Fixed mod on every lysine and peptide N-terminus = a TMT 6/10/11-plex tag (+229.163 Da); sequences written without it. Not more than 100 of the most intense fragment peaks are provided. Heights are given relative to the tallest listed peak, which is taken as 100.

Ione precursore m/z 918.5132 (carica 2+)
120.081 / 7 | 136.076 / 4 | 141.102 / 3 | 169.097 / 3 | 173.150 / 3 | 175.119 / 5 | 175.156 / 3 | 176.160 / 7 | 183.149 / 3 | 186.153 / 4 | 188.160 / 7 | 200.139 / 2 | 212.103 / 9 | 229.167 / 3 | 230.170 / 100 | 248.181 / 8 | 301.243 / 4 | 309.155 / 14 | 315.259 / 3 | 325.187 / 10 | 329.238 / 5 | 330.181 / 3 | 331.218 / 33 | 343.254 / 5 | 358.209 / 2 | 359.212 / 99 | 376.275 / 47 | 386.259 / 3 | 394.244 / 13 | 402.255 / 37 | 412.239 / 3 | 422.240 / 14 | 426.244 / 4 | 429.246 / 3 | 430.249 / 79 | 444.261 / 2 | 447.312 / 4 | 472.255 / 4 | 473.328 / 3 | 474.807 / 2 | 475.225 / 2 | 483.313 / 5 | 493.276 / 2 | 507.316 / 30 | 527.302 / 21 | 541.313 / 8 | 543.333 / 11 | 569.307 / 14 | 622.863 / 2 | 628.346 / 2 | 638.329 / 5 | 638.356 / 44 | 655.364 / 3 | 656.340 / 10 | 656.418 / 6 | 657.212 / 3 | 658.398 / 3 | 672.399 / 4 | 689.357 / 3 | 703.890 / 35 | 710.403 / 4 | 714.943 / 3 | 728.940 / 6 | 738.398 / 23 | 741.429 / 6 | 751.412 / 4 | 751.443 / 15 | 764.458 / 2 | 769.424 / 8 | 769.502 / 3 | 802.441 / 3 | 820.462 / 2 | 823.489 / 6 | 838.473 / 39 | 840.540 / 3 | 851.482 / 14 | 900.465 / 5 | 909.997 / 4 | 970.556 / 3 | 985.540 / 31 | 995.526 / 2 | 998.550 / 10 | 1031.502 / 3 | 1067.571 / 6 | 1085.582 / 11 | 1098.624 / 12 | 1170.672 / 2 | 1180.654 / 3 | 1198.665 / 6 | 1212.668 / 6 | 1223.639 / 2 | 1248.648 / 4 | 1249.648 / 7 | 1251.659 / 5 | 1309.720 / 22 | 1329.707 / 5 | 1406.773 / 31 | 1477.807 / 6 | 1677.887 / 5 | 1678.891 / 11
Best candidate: EAPPNLFSIMMK, very high
Monoisotopic mass: 1835.0091 Da | Precursor error: +1.5 ppm | Organism: Drosophila melanogaster | Observed mass: 1835.012 Da | Order not fixed by the main ion series: none
Fragment assignments:
mz,ion
376.275,y1
507.316,y2
638.356,y3
751.443,y4
838.473,y5
985.540,y6
493.276,y6++
1098.624,y7
1212.668,y8
1309.720,y9
655.364,y9++
1406.773,y10
703.890,y10++
1477.807,y11
359.212,b1
430.249,b2
527.302,b3
738.398,b5
851.482,b6
998.550,b7
1085.582,b8
1198.665,b9
1329.707,b10
820.462,y5-H2O
412.239,b2-H2O
1067.571,b8-H2O
1180.654,b9-H2O
331.218,a1
402.255,a2
710.403,a5
823.489,a6
970.556,a7
1170.672,a9
909.997,precursor-NH3++
141.102,internal-AP-CO
169.097,internal-AP
212.103,internal-PN
309.155,internal-PPN
325.187,internal-PNL
422.240,internal-PPNL
472.255,internal-PNLF
569.307,internal-PPNLF
656.340,internal-PPNLFS
120.081,Imm-F
230.170,whole tag

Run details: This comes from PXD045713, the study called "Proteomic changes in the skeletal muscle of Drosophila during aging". The material is from Drosophila melanogaster. The protease here was trypsin. Note that the data were acquired on Orbitrap Fusion with HCD fragmentation.